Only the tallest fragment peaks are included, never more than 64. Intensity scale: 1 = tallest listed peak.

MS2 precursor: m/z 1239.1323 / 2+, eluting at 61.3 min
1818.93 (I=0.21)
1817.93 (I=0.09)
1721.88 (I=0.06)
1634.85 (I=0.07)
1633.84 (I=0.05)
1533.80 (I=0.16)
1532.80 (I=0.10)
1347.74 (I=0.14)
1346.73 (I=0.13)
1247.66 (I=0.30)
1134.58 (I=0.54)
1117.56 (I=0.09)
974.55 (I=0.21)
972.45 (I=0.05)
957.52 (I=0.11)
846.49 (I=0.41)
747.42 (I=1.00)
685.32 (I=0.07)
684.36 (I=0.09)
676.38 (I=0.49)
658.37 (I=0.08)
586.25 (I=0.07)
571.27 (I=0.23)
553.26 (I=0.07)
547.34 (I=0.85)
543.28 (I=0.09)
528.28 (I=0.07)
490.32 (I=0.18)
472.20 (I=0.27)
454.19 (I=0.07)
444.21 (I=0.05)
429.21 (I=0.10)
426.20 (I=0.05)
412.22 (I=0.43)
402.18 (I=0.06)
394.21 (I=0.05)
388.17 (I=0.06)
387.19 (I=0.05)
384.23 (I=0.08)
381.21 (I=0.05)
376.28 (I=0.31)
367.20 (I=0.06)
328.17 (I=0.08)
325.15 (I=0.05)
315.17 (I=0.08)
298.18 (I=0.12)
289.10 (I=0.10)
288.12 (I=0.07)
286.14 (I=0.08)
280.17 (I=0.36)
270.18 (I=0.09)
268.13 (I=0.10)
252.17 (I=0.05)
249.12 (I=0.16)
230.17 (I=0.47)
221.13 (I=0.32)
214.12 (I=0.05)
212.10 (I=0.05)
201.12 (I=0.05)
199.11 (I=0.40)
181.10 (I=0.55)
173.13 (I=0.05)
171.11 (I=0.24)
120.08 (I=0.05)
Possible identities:
1. TFPTVNPSTGEVIC[Carbamidomethyl]QVAEGNK[TMT6plex]: 99%
Modifications: carbamidomethylation on C14 and a TMT 6/10/11-plex tag on K21; Chemical formula: C104[13C]4H174N27[15N]O36S; Matched intensity: 88%; Bond coverage: 14 of 20; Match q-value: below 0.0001; Protein's organism: Mus musculus; Observed mass: 2476.250 Da
Assigned peaks:
120.08: imm(F)
171.11: internal VA
173.13: internal TV-CO
181.10: internal PT-H2O
199.11: internal PT
201.12: internal TV
212.10: internal NP
214.12: internal VN
221.13: a2
230.17: tag ion
249.12: b2
268.13: internal PST-H2O
280.17: internal PTV-H2O
286.14: internal PST
288.12: internal TGE
289.10: internal C[Carbamidomethyl]Q
298.18: internal PTV
315.17: internal TVN
328.17: b3-H2O
376.28: y1
387.19: internal TGEV
388.17: internal C[Carbamidomethyl]QV
402.18: internal IC[Carbamidomethyl]Q
412.22: internal PTVN
429.21: b4-H2O
472.20: internal PSTGE
490.32: y2
528.28: b5-H2O
547.34: y3
571.27: internal PSTGEV
658.37: y4-H2O
676.38: y4
747.42: y5
846.49: y6
957.52: y7-NH3
974.55: y7
1117.56: y8-NH3
1134.58: y8
1247.66: y9
1346.73: y10
1347.74: y10 13C
1532.80: y12
1533.80: y12 13C
1633.84: y13
1634.85: y13 13C
1817.93: y15

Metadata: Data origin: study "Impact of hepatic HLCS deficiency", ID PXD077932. Taxonomy: Mus musculus. Recorded for this sample: run type: fraction series; material: liver; genotype: Hlcs floxed; time: 24 h fasted; tmt mix: eGFP-injected control and iCre-injected Hlcs liver knockout; fraction: 17. Digestion of the proteins employed trypsin. Instrument: Orbitrap Fusion Lumos, HCD.